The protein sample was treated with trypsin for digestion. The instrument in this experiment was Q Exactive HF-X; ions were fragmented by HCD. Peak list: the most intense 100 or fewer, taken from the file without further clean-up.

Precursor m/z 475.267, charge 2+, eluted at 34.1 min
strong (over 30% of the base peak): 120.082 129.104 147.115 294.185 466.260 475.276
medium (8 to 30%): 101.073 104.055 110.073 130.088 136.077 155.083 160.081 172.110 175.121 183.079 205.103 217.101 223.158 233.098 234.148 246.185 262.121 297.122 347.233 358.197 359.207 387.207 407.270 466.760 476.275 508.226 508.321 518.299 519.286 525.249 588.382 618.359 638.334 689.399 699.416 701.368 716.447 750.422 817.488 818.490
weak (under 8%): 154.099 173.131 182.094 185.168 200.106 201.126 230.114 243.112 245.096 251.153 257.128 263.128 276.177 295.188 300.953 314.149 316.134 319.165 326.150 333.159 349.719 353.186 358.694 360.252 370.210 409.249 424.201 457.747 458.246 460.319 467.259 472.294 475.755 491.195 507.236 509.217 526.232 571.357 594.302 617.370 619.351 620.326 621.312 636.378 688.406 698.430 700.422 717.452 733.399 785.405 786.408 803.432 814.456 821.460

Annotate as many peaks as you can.
y1 at 147.115, y2 at 294.185, y3 at 407.270, y4 at 508.321, y5 at 636.378, y6 at 750.422, y7 at 821.460, b2 at 200.106, b3 at 314.149, y1-H2O at 129.104, y1-NH3 at 130.088, y5-H2O at 618.359, y5-NH3 at 619.351, y6-NH3 at 733.399, b2-H2O at 182.094, b2-NH3 at 183.079, b3-NH3 at 297.122, b4-H2O at 424.201, b5-H2O at 525.249, b5-NH3 at 526.232, b6-H2O at 638.334, b7-H2O at 785.405, a1 at 101.073, a2 at 172.110, precursor-H2O++ at 466.260, imm F at 120.082, y2 M+1 at 295.188, precursor-H2O++ M+1 at 466.760, precursor-H2O++ M+2 at 467.259, b7-H2O M+1 at 786.408

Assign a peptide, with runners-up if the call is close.
1) QANQTIFK: 0.99
Probably co-isolated: MTQQLLSK (2+), giving b2 at 233.098, y2 at 234.148, y3 at 347.233, y4 at 460.319, y5 at 588.382, y7 at 817.488